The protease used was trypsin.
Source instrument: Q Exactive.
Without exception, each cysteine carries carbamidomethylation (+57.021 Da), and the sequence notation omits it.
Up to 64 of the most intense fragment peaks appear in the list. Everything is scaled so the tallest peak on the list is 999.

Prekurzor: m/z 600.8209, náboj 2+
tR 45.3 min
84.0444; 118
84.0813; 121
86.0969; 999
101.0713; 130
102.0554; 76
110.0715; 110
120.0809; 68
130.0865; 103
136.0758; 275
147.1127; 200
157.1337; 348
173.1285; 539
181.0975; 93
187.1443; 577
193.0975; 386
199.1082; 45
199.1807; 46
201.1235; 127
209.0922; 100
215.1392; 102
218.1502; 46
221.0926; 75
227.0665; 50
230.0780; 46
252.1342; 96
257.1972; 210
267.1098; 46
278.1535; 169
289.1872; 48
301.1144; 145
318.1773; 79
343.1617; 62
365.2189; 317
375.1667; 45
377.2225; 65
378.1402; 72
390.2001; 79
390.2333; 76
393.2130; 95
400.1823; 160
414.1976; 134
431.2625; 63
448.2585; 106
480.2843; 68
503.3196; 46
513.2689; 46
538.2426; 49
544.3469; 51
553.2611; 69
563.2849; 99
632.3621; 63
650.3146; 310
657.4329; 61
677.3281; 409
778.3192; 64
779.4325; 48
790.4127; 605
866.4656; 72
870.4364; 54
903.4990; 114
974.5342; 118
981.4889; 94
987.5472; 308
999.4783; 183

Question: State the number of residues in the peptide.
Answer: It has 11 residues.

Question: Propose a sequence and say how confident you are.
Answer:
#1 EPAIINDAVMK (prob. 0.99)

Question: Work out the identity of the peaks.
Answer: y1 at 147.1127 | y2 at 278.1535 | y3 at 377.2225 | y4 at 448.2585 | y5 at 563.2849 | y6 at 677.3281 | y7 at 790.4127 | y8 at 903.4990 | y9 at 974.5342 | y1-NH3 at 130.0865 | b2-H2O at 209.0922 | b4-H2O at 393.2130 | a1 at 102.0554 | a2 at 199.1082 | internal NDA at 301.1144 | internal IND at 343.1617 | internal NDAV at 400.1823 | internal INDA at 414.1976 | imm(E-H2O) at 84.0444 | imm(K-NH3) at 84.0813 | imm(L/I) at 86.0969
Likely interfering peptide: TIGSGEILLGNK (2+), giving b2 at 215.1392 | y3 at 318.1773 | y4 at 431.2625 | y5 at 544.3469 | y6 at 657.4329 | y10 at 987.5472